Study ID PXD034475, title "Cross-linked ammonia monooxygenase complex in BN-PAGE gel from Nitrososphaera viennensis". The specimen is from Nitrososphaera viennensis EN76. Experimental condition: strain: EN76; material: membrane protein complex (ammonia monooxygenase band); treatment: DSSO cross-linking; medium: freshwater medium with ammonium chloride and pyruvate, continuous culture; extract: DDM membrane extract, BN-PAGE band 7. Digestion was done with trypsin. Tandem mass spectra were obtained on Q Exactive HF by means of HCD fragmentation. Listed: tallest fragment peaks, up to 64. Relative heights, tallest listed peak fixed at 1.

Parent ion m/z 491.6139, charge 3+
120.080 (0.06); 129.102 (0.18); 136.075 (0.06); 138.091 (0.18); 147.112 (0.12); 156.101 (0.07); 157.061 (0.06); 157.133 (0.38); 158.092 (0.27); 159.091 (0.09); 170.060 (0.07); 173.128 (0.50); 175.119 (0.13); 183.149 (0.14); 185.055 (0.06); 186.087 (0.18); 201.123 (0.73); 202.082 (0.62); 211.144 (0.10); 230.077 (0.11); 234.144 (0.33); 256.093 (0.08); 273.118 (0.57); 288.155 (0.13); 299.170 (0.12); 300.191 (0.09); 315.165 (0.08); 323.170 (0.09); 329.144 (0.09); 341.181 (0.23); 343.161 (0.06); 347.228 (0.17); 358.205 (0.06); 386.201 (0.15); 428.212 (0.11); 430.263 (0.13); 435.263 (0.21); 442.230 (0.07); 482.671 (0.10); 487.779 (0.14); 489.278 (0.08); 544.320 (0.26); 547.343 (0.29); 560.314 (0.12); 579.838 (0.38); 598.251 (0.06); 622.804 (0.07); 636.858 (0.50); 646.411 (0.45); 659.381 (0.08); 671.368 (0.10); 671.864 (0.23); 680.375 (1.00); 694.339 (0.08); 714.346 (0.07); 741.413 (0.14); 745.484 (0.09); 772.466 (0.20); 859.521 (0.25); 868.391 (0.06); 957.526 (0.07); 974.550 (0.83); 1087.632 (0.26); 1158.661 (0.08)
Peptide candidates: no confident match